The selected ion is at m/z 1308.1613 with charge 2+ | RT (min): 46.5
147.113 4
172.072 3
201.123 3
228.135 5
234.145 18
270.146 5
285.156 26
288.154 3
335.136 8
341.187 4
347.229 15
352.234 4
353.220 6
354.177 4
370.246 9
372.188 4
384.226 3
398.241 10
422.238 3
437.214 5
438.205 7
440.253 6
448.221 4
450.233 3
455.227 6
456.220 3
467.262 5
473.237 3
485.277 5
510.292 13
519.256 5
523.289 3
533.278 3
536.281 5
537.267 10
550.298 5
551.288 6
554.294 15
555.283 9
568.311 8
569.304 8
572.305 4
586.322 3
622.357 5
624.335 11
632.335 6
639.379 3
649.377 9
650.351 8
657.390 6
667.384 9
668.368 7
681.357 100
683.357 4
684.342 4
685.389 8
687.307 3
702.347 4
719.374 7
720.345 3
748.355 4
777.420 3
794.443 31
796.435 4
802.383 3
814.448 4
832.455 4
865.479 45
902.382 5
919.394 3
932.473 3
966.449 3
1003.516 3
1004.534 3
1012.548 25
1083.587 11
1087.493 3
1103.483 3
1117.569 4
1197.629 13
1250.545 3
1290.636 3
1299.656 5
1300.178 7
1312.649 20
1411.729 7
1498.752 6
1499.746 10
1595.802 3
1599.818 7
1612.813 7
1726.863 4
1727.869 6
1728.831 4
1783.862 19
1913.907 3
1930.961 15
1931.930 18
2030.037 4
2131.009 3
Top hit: INGLSTVFGNNSVDNAFAIGNYISK
Probability: 0.99
Competing matches: -
Mods: none; Precursor mass error: +2.0 ppm; From protein: Inosine/uridine-preferring nucleoside hydrolase (Celly_1373, F0RHT6)
Peak labels: 147.113 -> y1; 172.072 -> internal-NG; 201.123 -> internal-LS; 228.135 -> b2; 234.145 -> y2; 270.146 -> internal-STV-18; 285.156 -> b3; 288.154 -> internal-STV; 335.136 -> internal-GNY; 347.229 -> y3; 370.246 -> a4; 372.188 -> internal-NGLS; 398.241 -> b4; 448.221 -> internal-IGNY; 467.262 -> b5-18; 485.277 -> b5; 510.292 -> y4; 568.311 -> b6-18; 586.322 -> b6; 624.335 -> y5; 657.390 -> a7; 667.384 -> b7-18; 668.368 -> b7-17; 681.357 -> y6; 685.389 -> b7; 777.420 -> y7-17; 794.443 -> y7; 814.448 -> b8-18; 832.455 -> b8; 865.479 -> y8; 1003.516 -> b10; 1012.548 -> y9; 1083.587 -> y10; 1117.569 -> b11; 1197.629 -> y11; 1299.656 -> p-17(2+); 1312.649 -> y12; 1411.729 -> y13; 1498.752 -> y14; 1499.746 -> y14 isotope; 1612.813 -> y15; 1783.862 -> y17; 1913.907 -> y18-17

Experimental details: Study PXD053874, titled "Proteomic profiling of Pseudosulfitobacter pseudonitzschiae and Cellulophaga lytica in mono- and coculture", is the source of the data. Species listed for the study: Cellulophaga lytica and Pseudosulfitobacter pseudonitzschiae. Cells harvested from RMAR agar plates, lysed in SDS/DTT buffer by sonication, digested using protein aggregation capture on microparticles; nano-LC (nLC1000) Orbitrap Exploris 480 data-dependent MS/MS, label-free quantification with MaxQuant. Sample conditions: material: cells from agar colonies; medium: RMAR agar (1.2% agar). Proteins were cut into peptides with trypsin. Instrument: Orbitrap Exploris 480, HCD.